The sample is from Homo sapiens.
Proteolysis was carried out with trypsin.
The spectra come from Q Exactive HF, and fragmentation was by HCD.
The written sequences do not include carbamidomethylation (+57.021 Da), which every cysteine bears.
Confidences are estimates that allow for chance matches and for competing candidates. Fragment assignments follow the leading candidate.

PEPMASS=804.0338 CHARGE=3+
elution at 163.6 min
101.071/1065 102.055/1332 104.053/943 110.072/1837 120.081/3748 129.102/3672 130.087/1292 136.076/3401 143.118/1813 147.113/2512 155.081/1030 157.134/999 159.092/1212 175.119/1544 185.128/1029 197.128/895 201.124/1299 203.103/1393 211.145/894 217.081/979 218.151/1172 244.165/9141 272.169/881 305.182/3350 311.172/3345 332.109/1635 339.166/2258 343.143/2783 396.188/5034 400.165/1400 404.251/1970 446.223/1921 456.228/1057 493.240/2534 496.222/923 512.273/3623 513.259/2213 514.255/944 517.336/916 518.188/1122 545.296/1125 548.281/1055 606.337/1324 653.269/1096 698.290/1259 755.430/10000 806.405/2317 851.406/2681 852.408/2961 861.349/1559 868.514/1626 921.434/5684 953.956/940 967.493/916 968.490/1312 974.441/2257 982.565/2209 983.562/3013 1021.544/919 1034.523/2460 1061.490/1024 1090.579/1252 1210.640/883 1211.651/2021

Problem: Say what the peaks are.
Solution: 147.113 is y1; 218.151 is y2; 305.182 is y3; 404.251 is y4; 517.336 is y5; 806.405 is y7; 921.434 is y8; 1034.523 is y9; 698.290 is b6; 861.349 is b7; 974.441 is b8; 1061.490 is b9; 653.269 is b11^2; 129.102 is y1-H2O; 130.087 is y1-NH3; 201.124 is y2-NH3; 203.103 is a2; 332.109 is internal SED; 518.188 is internal LDCE; 102.055 is imm. E; 110.072 is imm. H; 136.076 is imm. Y

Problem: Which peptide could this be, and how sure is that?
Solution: TEGCHIYLSEDALDCEIVSAK
Estimated confidence: 0.99
Not ruled out: nothing close

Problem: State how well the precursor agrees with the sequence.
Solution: The theoretical value, m/z 804.0349, yields a relative error of -1.4 ppm.

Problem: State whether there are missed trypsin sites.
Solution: It has none.